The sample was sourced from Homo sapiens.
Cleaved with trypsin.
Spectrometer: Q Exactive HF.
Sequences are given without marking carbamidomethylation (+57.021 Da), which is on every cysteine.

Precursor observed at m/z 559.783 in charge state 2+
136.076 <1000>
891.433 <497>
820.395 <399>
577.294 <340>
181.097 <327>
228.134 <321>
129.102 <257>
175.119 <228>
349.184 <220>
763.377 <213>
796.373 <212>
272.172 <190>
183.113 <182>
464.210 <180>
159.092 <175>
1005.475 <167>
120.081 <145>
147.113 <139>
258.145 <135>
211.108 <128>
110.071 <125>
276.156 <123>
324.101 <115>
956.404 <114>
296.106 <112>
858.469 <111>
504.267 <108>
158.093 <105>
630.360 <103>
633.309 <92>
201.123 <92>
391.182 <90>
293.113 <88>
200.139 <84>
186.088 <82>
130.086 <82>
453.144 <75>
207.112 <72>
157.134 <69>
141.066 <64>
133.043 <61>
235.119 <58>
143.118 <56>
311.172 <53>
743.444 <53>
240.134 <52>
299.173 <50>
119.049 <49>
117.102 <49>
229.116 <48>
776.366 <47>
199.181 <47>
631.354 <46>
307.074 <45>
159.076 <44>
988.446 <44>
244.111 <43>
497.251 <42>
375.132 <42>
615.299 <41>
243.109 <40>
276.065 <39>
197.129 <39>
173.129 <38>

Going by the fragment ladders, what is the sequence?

In neutral form, the 2+ precursor at m/z 559.783 has a mass of 1117.551 Da.

y series read C-terminus first; origin at water plus a proton (19.018):
y1 175.119: +156.101 = R
y3 349.184: +174.065 = a gap consistent with S + S
y4 464.210: +115.026 = D
y5 577.294: +113.084 = L/I
y6 763.377: +186.083 = W
y7 820.395: +57.018 = G
y8 891.433: +71.038 = A
y9 1005.475: +114.042 = N
MH+ exceeds the last y ion by 113.08, corresponding to L/I

From a start of one proton (1.007), the b ions read from the N-terminal end:
b2 228.134: +227.127 = possibly A + R, or L/I + N, or Q + V (order not shown)
b3 299.173: +71.039 = A

What the steps support is LNAGWLD[174.065]R; they leave the rest open. Mass does not tell L from I, so L stands for either.

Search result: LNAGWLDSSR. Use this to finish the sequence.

SS weighs 174.064, for the gap of 174.065.
Whole peptide: calculated 1117.552 Da, measured 1117.551.

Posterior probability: 0.99
Peak labels: y8 = 891.433; y7 = 820.395; y5 = 577.294; b2 = 228.134; y1 = 175.119; y3 = 349.184; y6 = 763.377; y4 = 464.210; imm W = 159.092; y9 = 1005.475; b2-NH3 = 211.108; y1-NH3 = 158.093; a2 = 200.139; b3 = 299.173; y9-NH3 = 988.446; NAG internal = 243.109